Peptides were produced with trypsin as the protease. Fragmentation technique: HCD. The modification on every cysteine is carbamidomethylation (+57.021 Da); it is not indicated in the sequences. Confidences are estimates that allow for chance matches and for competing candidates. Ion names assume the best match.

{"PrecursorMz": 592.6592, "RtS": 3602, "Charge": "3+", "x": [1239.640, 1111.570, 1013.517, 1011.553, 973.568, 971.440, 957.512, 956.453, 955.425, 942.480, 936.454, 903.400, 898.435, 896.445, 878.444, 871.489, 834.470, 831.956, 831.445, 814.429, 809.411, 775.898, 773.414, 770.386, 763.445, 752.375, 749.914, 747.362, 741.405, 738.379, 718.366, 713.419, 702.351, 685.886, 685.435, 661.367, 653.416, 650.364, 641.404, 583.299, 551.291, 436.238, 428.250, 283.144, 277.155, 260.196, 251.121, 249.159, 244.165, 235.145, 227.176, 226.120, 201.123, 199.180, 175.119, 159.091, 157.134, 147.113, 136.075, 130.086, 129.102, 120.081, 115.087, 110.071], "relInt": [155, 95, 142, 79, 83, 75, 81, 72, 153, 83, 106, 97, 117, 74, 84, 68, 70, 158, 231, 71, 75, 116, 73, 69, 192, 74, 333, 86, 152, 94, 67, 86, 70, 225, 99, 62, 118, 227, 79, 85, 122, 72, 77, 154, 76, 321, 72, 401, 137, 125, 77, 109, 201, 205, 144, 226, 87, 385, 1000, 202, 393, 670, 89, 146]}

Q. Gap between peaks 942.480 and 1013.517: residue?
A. Delta = 71.037; match: alanine (A) (residue mass 71.037).

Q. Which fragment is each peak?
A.
- 175.119: y1 +R
- 551.291: y4 +QFT
- 650.364: y5 +V
- 763.445: y6 +I
- 834.470: y7 +A
- 831.956: y14++
- 653.416: b6
- 942.480: b8 +CE
- 1013.517: b9 +A
- 120.081: immonium F

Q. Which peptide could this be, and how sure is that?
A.
1. IRNVGLCEAIVQFTR (confidence 95%)

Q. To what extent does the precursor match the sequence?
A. Error +2.6 ppm vs. calculated m/z 592.6577.

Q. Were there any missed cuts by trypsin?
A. Number missed: 1, directly after R2.